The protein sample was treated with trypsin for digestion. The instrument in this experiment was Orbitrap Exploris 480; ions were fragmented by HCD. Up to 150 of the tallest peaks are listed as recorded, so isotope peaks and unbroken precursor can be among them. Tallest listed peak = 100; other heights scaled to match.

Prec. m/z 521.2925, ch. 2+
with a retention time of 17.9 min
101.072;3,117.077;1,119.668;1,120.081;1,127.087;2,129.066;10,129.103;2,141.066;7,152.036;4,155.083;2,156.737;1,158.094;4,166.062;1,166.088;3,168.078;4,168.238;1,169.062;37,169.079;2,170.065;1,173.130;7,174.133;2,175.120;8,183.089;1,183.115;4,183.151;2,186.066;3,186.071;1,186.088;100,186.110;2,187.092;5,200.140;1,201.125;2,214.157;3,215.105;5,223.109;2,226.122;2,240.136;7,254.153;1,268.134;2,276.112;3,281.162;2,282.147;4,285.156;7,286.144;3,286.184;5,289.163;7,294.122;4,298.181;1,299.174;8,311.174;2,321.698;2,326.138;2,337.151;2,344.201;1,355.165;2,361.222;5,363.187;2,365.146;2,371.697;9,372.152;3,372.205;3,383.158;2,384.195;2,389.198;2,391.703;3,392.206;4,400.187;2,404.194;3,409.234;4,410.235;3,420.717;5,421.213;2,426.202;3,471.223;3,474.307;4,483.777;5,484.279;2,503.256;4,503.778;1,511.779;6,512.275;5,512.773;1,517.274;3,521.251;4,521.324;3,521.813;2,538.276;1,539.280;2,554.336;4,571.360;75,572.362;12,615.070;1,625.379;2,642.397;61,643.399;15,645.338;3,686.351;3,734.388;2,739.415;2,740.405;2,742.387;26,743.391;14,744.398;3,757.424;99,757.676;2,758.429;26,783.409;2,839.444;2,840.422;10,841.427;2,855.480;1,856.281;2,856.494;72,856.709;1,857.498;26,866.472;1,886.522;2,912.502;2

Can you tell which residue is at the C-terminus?
Arginine [R].

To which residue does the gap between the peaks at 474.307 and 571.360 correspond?
That is a gap of 97.053, so it matches proline (P) (residue mass 97.053).

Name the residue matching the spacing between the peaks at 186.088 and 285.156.
Subtraction gives 99.068, which matches the residue mass of valine (V) (99.068).

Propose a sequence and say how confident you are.
GQVDAPLSVR (confidence 0.99)

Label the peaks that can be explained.
101.072 imm Q
158.094 a2
168.078 b2-18
169.062 b2-17
170.065 b2-17 M+1
173.130 internal LS-28
174.133 internal LS-28 M+1
175.120 y1
183.115 internal LS-18
186.088 b2
187.092 b2 M+1
201.125 internal LS
215.105 internal VD
268.134 b3-17
285.156 b3
286.144 internal VDA
286.184 y5^2
361.222 y3
383.158 b4-17
400.187 b4
471.223 b5
474.307 y4
483.777 y9-18^2
484.279 y9-18^2 M+1
554.336 y5-17
571.360 y5
572.362 y5 M+1
642.397 y6
643.399 y6 M+1
739.415 y7-18
740.405 y7-17
757.424 y7
758.429 y7 M+1
856.494 y8
857.498 y8 M+1

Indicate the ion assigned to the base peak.
What appears at m/z 186.088 is b2, namely the first 2 residues (GQ), charge 1+.